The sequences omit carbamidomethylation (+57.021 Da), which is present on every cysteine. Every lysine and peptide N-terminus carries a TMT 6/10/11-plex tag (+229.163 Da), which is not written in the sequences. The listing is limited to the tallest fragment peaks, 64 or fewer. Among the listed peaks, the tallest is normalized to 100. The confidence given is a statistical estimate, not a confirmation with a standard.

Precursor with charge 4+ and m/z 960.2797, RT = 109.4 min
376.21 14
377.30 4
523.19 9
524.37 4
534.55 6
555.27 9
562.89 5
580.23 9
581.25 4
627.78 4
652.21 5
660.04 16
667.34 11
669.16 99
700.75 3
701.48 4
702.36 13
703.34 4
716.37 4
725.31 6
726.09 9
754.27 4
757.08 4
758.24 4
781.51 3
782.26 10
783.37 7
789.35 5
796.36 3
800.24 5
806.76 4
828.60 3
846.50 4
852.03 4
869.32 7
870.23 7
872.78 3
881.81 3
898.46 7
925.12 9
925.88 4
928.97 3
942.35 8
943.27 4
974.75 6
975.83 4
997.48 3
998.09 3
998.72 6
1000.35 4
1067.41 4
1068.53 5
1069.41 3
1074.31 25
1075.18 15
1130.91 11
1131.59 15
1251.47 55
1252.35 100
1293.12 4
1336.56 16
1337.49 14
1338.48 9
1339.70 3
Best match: VLIFPVVQQFTEAFVQALQIPDGPTSDSGFK at M+1
Assignment confidence: probable
PTMs: only the fixed ones | Molecular formula: C174[13C]8H280N38[15N]2O50 | Monoisotopic mass: 3836.0806 Da | Share of listed intensity explained: 53% | Cleavages seen: 17 of 30 | From protein: Importin-9 (IPO9, Q96P70) | Location: 235-265 | Protein's organism: Homo sapiens | Precursor neutral mass: 3837.090 Da (M+1 peak) | Residues the ladder does not order: V1-I3, P5-V6, Q8-A13, V15-A17, P21-G23, P24-T25
Ion assignments:
376.21 14 y1
377.30 4 y1 M+1
523.19 9 y2
524.37 4 y2 M+1
534.55 6 unknown
555.27 9 b3
562.89 5 unknown
580.23 9 y3
581.25 4 y3 M+1
627.78 4 unknown
652.21 5 unknown
660.04 16 unknown
667.34 11 y4
669.16 99 y11^2
700.75 3 unknown
701.48 4 unknown
702.36 13 b4
703.34 4 b4 M+1
716.37 4 unknown
725.31 6 y12^2
726.09 9 unknown
754.27 4 unknown
757.08 4 unknown
758.24 4 unknown
781.51 3 unknown
782.26 10 y5
783.37 7 unknown
789.35 5 y13^2
796.36 3 unknown
800.24 5 unknown
806.76 4 unknown
828.60 3 unknown
846.50 4 unknown
852.03 4 unknown
869.32 7 y6
870.23 7 unknown
872.78 3 unknown
881.81 3 unknown
898.46 7 b6
925.12 9 b14^2
925.88 4 unknown
928.97 3 unknown
942.35 8 unknown
943.27 4 unknown
974.75 6 unknown
975.83 4 unknown
997.48 3 b7
998.09 3 unknown
998.72 6 unknown
1000.35 4 unknown
1067.41 4 y8
1068.53 5 y18^2
1069.41 3 unknown
1074.31 25 b17^2
1075.18 15 unknown
1130.91 11 b18^2
1131.59 15 unknown
1251.47 55 b20^2
1252.35 100 unknown
1293.12 4 unknown
1336.56 16 y11
1337.49 14 y11 M+1
1338.48 9 unknown
1339.70 3 unknown

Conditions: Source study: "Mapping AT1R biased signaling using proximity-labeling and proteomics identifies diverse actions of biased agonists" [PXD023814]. The sample under study is from Homo sapiens. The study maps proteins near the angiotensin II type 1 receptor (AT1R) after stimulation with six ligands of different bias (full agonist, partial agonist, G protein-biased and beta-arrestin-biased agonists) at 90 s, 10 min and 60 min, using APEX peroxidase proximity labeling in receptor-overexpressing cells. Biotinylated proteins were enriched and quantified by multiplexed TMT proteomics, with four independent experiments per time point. Sample details: material: cells (streptavidin-enriched proximity-labeled proteins); genotype: doxycycline-inducible AT1R-APEX overexpression; extract: biotin-streptavidin enrichment; method: TMT multiplexed labeling, Orbitrap. The peptides result from digestion with trypsin. Precursors were fragmented using CID. The fragment scans are low resolution (about ±0.5 m/z).